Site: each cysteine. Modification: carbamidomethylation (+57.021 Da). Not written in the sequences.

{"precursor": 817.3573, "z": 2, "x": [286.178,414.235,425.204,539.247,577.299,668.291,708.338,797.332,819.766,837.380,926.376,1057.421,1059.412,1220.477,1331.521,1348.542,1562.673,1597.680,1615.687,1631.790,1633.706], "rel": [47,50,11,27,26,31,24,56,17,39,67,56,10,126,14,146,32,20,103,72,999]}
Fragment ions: y3 = 425.204; y4 = 539.247; y5 = 668.291; y6 = 797.332; y7 = 926.376; y8 = 1057.421; y9 = 1220.477; y10 = 1348.542; y11 = 1562.673; b2 = 286.178; b3 = 414.235; b4 = 577.299; b5 = 708.338; b6 = 837.380; y10-17 = 1331.521; prec = 1633.706
Hits:
1) AK[+86.0368]QYMEEENYDK	0.90
Mass error: +1.4 ppm; Precursor neutral mass: 1632.700 Da; Order not shown by the fragments: Y10-K12

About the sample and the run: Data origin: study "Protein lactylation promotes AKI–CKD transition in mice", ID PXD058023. The sample is from Mus musculus. The sample: material: kidney. The peptides come from proteins digested with trypsin. The measurements were made on timsTOF Pro. The peak lists were processed by MaxQuant, which moves fragments of known charge to their 1+ m/z.